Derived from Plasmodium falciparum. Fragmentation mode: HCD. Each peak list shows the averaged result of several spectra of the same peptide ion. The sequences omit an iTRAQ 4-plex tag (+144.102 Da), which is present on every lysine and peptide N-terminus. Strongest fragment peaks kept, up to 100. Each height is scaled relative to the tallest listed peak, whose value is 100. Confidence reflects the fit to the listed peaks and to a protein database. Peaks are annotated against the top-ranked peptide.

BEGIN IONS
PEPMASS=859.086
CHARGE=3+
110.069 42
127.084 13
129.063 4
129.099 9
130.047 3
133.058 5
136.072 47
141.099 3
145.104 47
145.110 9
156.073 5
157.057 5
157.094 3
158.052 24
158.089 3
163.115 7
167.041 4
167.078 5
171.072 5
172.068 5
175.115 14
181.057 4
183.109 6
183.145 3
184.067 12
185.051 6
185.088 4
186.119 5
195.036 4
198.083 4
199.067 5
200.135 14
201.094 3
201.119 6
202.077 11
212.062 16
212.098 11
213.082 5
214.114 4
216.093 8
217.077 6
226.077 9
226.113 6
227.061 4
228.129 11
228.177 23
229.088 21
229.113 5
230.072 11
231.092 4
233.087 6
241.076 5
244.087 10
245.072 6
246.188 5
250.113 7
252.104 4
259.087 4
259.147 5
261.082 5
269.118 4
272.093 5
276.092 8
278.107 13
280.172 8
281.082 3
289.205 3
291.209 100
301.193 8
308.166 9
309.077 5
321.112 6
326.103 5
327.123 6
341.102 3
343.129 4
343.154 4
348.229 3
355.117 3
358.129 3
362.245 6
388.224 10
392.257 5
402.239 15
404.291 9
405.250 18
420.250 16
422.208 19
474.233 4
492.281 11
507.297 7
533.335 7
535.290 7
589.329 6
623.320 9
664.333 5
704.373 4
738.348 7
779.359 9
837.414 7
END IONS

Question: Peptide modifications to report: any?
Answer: None.

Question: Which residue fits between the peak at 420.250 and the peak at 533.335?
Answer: The interval measures 113.085 and matches leucine or isoleucine (L/I), residue mass 113.084.

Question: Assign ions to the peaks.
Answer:
291.21: y1+
136.07: Imm-Y
145.10: cleaved tag
422.21: b2+
420.25: y2+
402.24: y2-H2O+
779.36: b5+
308.17: b1+
280.17: a1+
507.30: a3+
533.34: y3+
535.29: b3+
589.33: y7++
664.33: b4+
704.37: y9++

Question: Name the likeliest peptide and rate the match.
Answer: YNIEDMEETEKENEIEK (confident, 99%)

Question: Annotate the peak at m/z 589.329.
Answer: The peak at m/z 589.329 is the ion y7++, which here means the last 7 residues (KENEIEK), charge 2+.